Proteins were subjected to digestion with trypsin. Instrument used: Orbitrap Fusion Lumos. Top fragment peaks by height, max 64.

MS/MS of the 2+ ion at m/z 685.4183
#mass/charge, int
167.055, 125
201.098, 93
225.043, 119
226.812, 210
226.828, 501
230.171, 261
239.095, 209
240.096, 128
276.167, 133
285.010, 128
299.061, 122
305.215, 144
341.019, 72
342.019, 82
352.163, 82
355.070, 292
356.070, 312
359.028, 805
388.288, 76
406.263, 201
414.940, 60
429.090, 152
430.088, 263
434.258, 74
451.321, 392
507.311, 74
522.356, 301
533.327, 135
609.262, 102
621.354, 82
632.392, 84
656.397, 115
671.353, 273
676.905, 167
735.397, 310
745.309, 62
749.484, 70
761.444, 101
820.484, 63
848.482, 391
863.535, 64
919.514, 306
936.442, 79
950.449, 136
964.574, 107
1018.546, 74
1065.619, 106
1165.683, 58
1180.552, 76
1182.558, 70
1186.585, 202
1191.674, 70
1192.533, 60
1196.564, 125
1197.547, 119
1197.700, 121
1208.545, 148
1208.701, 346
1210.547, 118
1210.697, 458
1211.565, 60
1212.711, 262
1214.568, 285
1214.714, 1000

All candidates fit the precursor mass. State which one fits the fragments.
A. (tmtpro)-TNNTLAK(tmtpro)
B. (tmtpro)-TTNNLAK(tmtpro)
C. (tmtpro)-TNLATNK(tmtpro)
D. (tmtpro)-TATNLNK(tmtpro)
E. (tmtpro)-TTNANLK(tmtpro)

(tmtpro)-TTNNLAK(tmtpro), choice B.

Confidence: firm, 99%
Marked peaks:
- whole tag, 305.215
- b1, 406.263
- y1, 451.321
- b2, 507.311
- y2, 522.356
- b3, 621.354
- precursor-NH3^2, 676.905
- b4, 735.397
- y4, 749.484
- a5, 820.484
- b5, 848.482
- y5, 863.535
- b6, 919.514
- y6, 964.574